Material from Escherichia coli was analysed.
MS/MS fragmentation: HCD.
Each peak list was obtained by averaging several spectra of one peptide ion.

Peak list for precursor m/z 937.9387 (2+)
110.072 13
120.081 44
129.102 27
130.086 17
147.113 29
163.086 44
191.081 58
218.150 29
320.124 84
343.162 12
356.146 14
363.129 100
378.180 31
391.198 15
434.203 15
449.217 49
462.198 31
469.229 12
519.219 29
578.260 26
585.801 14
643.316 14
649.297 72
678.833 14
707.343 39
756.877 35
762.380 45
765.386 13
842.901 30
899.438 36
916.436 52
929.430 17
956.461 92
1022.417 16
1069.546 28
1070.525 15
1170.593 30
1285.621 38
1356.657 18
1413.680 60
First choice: (carb)-FGDVGADTLGHIAEAC(cam)AK
Reliability: 0.99
Alternative assignments: none close
PTMs: carbamylation on the N-terminus and carbamidomethylation on C16
Calculated mass: 1873.8629 Da
Intensity explained: 84%
Cleavages seen: 16 of 17
Species: Escherichia coli
Residues whose order the peaks leave open: G2-D3
Explained peaks: 147.113 y1 | 218.150 y2 | 378.180 y3 | 449.217 y4 | 578.260 y5 | 649.297 y6 | 762.380 y7 | 899.438 y8 | 956.461 y9 | 1069.546 y10 | 1170.593 y11 | 585.801 y11²⁺ | 1285.621 y12 | 643.316 y12²⁺ | 1356.657 y13 | 678.833 y13²⁺ | 1413.680 y14 | 707.343 y14²⁺ | 756.877 y15²⁺ | 842.901 y17²⁺ | 191.081 b1 | 363.129 b3 | 462.198 b4 | 519.219 b5 | 129.102 y1-H2O | 130.086 y1-NH3 | 163.086 a1 | 434.203 a4 | 929.430 p-NH3²⁺ | 343.162 DVGA internal | 110.072 imm H | 120.081 imm F